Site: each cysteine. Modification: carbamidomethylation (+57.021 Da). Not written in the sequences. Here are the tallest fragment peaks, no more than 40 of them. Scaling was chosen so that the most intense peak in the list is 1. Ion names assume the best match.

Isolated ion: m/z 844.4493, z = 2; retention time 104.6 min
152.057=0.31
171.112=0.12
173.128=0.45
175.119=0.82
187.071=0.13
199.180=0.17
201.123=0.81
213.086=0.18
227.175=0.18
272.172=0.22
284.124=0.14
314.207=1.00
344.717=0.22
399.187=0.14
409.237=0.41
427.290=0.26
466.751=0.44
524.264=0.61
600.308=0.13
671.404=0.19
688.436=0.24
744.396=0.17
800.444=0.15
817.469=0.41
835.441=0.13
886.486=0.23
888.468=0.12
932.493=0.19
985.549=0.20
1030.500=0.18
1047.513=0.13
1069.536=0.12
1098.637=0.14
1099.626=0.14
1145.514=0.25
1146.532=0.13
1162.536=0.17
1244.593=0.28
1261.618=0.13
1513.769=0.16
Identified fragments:
y1 +R	175.119
y6	817.469
y7 +D	932.493
y7 2+	466.751
y8 +D	1047.513
y8 2+	524.264
y9 +D	1162.536
y10 +V	1261.618
y12 2+ +LL	744.396
b2 +SL	201.123
b3 +L	314.207
b4 +L	427.290
b11	1244.593
y5-NH3	671.404
y6-NH3	800.444
y8-NH3	1030.500
y9-NH3	1145.514
a2	173.128
p-H2O 2+	835.441
int(LL-CO)	199.180
int(LL)	227.175
Plausible peptides:
1) SLLLVDDDEPFLRR	fairly high
Formula: C75H122N20O24
Calculated mass: 1686.8941 Da
Mass error: -5.9 ppm
Bond coverage: 9 of 13
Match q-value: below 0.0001
Protein match: Photosynthetic apparatus regulatory protein RegA (regA, A0A5C6)
Species: Ruegeria pomeroyi
Measured neutral mass: 1686.884 Da
Stretches of unproven order: S1-L2, E9-F11, L12-R13

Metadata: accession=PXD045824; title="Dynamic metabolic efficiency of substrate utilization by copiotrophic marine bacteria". The study covers Alteromonas macleodii and Ruegeria pomeroyi DSS-3. The sample: strain: DSS-3; material: cells; medium: glucose + acetate. Enzyme: trypsin. Acquired on Orbitrap Fusion.